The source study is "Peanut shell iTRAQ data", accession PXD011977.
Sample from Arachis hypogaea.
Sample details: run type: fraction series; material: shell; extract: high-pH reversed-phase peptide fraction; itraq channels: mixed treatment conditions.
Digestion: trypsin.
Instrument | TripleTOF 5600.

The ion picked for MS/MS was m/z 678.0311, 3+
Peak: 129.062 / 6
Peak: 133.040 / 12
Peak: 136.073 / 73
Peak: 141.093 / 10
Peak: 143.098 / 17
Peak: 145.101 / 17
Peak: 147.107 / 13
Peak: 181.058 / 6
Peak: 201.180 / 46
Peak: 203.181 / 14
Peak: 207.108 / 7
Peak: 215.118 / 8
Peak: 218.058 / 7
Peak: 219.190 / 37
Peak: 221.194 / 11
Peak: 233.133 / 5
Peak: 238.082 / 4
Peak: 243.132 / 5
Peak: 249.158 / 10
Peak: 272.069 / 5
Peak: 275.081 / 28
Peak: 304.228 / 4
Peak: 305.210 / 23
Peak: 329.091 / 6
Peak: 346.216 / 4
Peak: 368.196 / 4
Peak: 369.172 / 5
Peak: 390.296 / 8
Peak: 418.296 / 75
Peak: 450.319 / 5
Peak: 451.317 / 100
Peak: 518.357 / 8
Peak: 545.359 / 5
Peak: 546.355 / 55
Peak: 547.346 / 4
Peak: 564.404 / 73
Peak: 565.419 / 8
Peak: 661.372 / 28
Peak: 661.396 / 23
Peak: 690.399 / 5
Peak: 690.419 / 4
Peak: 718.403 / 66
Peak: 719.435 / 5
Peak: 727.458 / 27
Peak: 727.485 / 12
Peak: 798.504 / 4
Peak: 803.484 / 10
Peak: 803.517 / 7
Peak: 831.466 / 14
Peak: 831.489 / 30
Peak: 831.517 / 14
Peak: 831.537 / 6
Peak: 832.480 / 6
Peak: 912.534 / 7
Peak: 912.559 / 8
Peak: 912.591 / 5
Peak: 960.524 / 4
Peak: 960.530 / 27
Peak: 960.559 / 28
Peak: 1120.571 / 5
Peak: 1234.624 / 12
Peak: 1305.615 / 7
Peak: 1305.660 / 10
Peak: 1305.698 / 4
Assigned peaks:
136.07	immonium Y
218.06	C(+57.02)G internal
243.13	LE internal
275.08	C(+57.02)GG internal
305.21	cleaved tag
390.30	a1
418.30	b1
451.32	y1
518.36	a2
546.36	b2
564.40	y2
661.37	b3
718.40	b4
727.46	y3
798.50	y4
831.49	b5
912.53	y6
960.53	b6
1120.57	b7
1234.62	b9
1305.66	b10
Sequences that fit:
- (+304.21)-LQN(+0.98)GLEC(+57.02)GGAYLK(+304.21) 98%
Chemical formula: C75[13C]14H146N22[15N]2O27S
Calculated monoisotopic mass: 2031.0920 Da
Matched intensity: 61%
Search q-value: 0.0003
Residues whose order the peaks leave open: none